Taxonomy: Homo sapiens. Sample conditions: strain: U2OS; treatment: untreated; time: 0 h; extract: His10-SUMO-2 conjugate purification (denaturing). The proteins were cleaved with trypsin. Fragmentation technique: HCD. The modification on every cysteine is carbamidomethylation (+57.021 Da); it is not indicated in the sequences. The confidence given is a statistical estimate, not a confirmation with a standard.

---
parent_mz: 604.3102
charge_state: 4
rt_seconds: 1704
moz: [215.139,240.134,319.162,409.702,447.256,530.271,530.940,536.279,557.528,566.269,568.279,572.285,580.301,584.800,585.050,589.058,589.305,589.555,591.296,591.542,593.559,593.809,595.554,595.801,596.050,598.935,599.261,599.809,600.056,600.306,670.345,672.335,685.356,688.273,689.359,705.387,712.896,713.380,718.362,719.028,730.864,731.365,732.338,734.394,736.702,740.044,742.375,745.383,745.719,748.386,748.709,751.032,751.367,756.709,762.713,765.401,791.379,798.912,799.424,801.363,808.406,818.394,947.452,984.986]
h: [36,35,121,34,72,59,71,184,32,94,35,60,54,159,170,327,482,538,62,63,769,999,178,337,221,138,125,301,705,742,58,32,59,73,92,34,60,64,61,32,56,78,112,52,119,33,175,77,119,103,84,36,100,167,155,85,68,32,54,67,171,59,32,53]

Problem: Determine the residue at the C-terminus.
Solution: It is lysine (K).

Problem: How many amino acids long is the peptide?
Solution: Residues: 20.

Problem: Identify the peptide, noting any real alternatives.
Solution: (+43.01)-HTRLAGEERVFKEENQKGDK
Probability: 99%

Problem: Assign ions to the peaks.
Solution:
m/z 319.16: y3
m/z 447.26: y4
m/z 689.36: y6
m/z 818.39: y7
m/z 409.70: y7++
m/z 947.45: y8
m/z 536.28: y13+++
m/z 745.38: y19+++
m/z 808.41: b7
m/z 670.35: b11++
m/z 734.39: b12++
m/z 798.91: b13++
m/z 718.36: b18+++
m/z 756.71: b19+++
m/z 672.34: y6-NH3
m/z 801.36: y7-NH3
m/z 730.86: y12-NH3++
m/z 791.38: b7-NH3
m/z 599.81: precursor-H2O++++
m/z 600.06: precursor-NH3++++
m/z 600.31: precursor-NH3++++ isotope
m/z 731.37: y12-NH3++ isotope
m/z 745.72: y19+++ isotope

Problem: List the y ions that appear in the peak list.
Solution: y3, y4, y6, y7, y8, y13 and y19.

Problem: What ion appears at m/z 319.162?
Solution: Peak at m/z 319.162, assigned y3: the last 3 residues (GDK), charge 1+.

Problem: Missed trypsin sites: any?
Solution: The chain stayed uncut after R3, R9, K12 and K17, which makes 4.

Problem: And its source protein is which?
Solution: Bcl-2-associated transcription factor 1 (BCLAF1, Q9NYF8), residues 665 to 684.